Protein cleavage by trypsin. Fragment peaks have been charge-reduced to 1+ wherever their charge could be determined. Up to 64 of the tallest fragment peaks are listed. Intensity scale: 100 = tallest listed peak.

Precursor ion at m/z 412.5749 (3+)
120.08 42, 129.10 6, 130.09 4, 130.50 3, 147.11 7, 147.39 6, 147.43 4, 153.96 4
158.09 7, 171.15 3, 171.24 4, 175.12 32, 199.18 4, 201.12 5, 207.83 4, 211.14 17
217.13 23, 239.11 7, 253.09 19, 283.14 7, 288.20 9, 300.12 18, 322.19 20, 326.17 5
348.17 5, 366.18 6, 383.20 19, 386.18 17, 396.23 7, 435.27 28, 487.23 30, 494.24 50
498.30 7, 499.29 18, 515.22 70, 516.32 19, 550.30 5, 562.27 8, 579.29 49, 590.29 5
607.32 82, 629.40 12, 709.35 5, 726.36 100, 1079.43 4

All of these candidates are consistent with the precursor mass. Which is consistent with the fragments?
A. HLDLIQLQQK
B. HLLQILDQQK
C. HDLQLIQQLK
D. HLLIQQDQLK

C, sequence HDLQLIQQLK.

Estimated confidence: 99%
Annotation: 607.32 -> b5 | 494.24 -> b4 | 516.32 -> y4 | 253.09 -> b2 | 499.29 -> y4-NH3 | 629.40 -> y5 | 498.30 -> y4-H2O | 147.11 -> y1 | 366.18 -> b3 | 129.10 -> y1-H2O | 348.17 -> b3-H2O | 590.29 -> b5-NH3 | 130.09 -> y1-NH3